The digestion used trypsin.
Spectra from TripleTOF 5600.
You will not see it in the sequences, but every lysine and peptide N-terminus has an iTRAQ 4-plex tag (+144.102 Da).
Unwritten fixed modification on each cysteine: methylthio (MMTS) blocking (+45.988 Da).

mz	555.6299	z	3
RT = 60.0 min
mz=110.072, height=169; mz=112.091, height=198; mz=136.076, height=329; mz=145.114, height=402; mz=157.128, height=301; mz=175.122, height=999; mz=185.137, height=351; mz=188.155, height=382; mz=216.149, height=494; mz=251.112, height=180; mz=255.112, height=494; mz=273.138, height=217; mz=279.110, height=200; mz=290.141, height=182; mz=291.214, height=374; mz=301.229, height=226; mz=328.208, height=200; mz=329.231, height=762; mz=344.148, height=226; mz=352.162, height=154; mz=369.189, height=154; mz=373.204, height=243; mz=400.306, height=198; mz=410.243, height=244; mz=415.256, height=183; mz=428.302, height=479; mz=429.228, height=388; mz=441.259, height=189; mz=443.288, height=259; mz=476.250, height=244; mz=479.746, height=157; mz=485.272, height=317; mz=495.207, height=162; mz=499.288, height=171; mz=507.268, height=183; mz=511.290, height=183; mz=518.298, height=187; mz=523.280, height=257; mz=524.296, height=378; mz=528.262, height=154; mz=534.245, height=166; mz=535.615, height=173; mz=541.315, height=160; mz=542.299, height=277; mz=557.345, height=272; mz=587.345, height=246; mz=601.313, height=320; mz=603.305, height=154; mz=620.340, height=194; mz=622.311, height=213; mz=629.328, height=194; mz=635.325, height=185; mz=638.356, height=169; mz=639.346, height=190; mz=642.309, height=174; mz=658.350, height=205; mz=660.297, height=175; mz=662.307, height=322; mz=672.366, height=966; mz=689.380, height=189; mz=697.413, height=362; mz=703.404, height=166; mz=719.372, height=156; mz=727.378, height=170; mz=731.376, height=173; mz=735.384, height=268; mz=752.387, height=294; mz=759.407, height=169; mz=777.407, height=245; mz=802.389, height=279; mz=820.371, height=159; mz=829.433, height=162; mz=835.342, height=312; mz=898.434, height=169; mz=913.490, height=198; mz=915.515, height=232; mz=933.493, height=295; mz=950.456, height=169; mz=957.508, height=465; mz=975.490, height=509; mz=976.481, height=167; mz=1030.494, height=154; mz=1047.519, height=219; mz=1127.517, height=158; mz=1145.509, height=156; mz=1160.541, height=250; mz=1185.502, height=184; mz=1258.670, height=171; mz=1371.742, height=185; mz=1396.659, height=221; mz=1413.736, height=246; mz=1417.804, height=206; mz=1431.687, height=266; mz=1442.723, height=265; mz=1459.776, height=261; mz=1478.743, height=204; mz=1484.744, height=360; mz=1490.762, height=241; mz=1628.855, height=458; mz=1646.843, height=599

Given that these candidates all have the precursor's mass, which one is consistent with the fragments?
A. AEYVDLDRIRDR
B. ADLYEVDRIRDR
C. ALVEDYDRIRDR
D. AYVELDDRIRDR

C

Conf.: 99%
Annotated peaks:
Imm-Y: 136.076
y1: 175.122
a1: 188.155
b1: 216.149
y2: 290.141
b2: 329.231
VED internal: 344.148
a3: 400.306
b3: 428.302
y3-NH3: 429.228
y4-H2O: 541.315
y4-NH3: 542.299
b4: 557.345
b9-H2O++: 601.313
b5: 672.366
y5-H2O: 697.413
b7: 950.456
y7-NH3: 976.481
b11: 1490.762